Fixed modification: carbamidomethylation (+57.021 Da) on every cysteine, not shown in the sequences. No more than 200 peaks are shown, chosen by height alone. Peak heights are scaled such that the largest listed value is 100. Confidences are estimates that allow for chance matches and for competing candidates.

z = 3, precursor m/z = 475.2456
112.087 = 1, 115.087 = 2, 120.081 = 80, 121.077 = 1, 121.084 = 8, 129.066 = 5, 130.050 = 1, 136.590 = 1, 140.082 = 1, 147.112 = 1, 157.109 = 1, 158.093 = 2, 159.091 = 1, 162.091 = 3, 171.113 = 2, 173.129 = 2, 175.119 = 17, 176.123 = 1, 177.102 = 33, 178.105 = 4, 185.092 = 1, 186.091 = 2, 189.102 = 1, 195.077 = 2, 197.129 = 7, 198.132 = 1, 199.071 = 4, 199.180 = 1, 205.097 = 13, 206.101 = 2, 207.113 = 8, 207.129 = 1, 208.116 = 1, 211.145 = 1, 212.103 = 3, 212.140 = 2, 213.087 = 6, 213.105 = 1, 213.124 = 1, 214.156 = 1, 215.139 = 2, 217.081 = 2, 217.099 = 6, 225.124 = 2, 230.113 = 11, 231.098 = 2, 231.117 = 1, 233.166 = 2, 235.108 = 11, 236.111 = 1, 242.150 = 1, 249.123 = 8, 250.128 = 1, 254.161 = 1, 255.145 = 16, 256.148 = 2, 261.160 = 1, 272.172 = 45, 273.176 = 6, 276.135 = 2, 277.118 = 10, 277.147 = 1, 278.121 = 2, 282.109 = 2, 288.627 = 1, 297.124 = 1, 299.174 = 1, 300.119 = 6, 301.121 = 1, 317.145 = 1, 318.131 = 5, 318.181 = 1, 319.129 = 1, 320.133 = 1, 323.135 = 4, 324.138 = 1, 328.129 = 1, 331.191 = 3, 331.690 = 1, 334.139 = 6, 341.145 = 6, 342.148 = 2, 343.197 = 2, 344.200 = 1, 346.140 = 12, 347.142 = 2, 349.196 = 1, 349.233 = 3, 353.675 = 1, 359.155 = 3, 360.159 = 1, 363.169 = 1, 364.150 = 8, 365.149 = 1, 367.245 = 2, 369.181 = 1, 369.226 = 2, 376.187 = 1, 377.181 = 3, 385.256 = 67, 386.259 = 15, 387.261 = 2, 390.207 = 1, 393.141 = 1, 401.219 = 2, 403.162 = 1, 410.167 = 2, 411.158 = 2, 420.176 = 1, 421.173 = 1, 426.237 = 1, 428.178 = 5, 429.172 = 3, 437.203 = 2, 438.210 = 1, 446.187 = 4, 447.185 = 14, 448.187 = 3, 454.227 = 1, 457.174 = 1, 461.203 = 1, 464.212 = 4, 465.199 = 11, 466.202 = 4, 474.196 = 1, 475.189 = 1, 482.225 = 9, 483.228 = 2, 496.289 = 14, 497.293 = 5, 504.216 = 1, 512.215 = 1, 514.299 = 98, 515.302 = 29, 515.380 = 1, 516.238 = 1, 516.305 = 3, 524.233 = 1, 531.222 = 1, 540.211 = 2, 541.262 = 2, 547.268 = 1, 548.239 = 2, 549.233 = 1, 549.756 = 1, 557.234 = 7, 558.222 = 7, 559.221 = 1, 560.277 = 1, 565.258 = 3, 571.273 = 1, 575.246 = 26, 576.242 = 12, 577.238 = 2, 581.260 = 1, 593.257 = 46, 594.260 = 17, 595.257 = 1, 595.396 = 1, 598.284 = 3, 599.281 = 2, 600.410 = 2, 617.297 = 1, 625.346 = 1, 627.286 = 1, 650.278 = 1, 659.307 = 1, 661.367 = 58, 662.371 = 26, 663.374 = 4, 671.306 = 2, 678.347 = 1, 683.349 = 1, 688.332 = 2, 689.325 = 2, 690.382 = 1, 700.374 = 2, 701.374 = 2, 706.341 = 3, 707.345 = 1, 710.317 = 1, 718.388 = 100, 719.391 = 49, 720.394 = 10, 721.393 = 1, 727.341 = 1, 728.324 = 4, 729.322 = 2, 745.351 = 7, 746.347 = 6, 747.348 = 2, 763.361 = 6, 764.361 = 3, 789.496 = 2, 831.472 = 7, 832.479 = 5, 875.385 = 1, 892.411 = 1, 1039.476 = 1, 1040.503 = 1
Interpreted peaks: y1 = 175.12; y2 = 272.17; y2²⁺ = 136.59; y3 = 385.26; y4 = 514.30; y5 = 661.37; y5²⁺ = 331.19; y6 = 718.39; y7 = 831.47; b2 = 235.11; b3 = 364.15; b4 = 465.20; b5 = 593.26; b6 = 706.34; b7 = 763.36; b9 = 1039.48; y1-H2O = 157.11; y1-NH3 = 158.09; y2-H2O = 254.16; y2-NH3 = 255.15; y3-H2O = 367.25; y4-H2O = 496.29; y6-H2O = 700.37; b2-H2O = 217.10; b3-H2O = 346.14; b4-H2O = 447.19; b5-H2O = 575.25; b6-H2O = 688.33; b7-H2O = 745.35; b8-H2O = 892.41; a2 = 207.11; a4 = 437.20; a5 = 565.26; a6 = 678.35; int(IG) = 171.11; int(GF-CO) = 177.10; int(SE-H2O) = 199.07; int(GF) = 205.10; int(IP) = 211.15; int(TQ-H2O) = 212.10; int(ET-H2O) = 213.09; int(QI-CO) = 214.16; int(SE) = 217.08; int(TQ) = 230.11; int(ET) = 231.10; int(QI) = 242.15; int(FE-CO) = 249.12; int(FE) = 277.12; int(QIG) = 299.17; int(SET-H2O) = 300.12; int(SET) = 318.13; int(IGF) = 318.18; int(GFE) = 334.14; int(ETQ-H2O) = 341.15; int(TQI) = 343.20; int(ETQ) = 359.16; int(SETQ) = 446.19; imm R-NH3 = 112.09; imm F = 120.08; imm F iso1 = 121.08; y1 iso1 = 176.12; int(GF-CO) iso1 = 178.11; int(GF) iso1 = 206.10; a2 iso1 = 208.12; int(TQ-H2O) iso1 = 213.11; int(TQ) iso1 = 231.12; b2 iso1 = 236.11; int(FE-CO) iso1 = 250.13; y2-NH3 iso1 = 256.15; y2 iso1 = 273.18; int(FE) iso1 = 278.12; int(SET-H2O) iso1 = 301.12; y5²⁺ iso1 = 331.69; int(ETQ-H2O) iso1 = 342.15; int(TQI) iso1 = 344.20; b3-H2O iso1 = 347.14; int(ETQ) iso1 = 360.16; y3 iso1 = 386.26; y3 iso2 = 387.26; a4 iso1 = 438.21; b4-H2O iso1 = 448.19; b4 iso1 = 466.20; y4-H2O iso1 = 497.29; y4 iso1 = 515.30; y4 iso2 = 516.31; b5 iso1 = 594.26; y5 iso1 = 662.37; y5 iso2 = 663.37; y6-H2O iso1 = 701.37; b6 iso1 = 707.35; y6 iso1 = 719.39; y6 iso2 = 720.39; y6 iso3 = 721.39; b7 iso1 = 764.36; y7 iso1 = 832.48
Candidate: FSETQIGFEIPR
Confidence: 99%
Theoretical neutral mass: 1422.7143 Da
Precursor mass error: +0.4 ppm
Intensity explained: 85%
Bond coverage: 10 of 11
Source protein: Dynein axonemal intermediate chain 7 (DNAI7, Q6TDU7)
Protein positions: 230-241
Observed mass: 1422.715 Da
Order not fixed by the main ion series: F1-S2

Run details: Derived from Homo sapiens. The proteins were cleaved with trypsin. Ions fragmented via HCD.